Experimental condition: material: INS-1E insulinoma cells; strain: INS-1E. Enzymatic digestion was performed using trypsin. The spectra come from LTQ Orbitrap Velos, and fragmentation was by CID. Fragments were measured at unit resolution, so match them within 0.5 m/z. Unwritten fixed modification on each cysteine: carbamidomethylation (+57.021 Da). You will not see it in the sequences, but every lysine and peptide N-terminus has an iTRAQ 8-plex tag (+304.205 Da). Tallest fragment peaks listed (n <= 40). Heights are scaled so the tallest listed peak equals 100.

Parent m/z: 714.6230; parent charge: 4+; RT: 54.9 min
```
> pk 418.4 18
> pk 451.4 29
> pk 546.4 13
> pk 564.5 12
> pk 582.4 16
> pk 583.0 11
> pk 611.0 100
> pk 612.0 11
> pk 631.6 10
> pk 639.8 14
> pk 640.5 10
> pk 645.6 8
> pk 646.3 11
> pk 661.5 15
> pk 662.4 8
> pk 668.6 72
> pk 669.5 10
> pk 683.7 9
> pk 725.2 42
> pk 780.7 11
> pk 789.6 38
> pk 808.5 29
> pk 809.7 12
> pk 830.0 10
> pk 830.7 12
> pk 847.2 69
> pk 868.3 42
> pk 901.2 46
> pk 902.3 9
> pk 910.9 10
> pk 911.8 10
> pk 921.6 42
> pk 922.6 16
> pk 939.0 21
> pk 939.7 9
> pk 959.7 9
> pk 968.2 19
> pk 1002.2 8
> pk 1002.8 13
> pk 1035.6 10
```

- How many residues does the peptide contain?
  Its length is 18 residues.

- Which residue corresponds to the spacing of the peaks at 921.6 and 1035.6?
  The observed gap, 114.0, agrees with the residue mass of asparagine (N), 114.0.

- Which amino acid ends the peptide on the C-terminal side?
  Residue: lysine (K).

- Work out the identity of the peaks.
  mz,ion
451.4,y1+
611.0,y7++
668.6,y8++
725.2,y9++
789.6,y10++
847.2,y11++
910.9,y12++
968.2,y13++
683.7,y14+++
418.4,b1+
546.4,b2+
661.5,b3+
808.5,b4+
921.6,b5+
1035.6,b6+
1002.2,b14-H2O++
662.4,b3+ iso1
809.7,b4+ iso1
922.6,b5+ iso1

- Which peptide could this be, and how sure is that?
  IQDFLNQDELDPQCVERK, probability 99%

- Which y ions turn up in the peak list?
  y1, y7, y8, y9, y10, y11, y12, y13 and y14.

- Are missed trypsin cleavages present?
  1, namely after R17.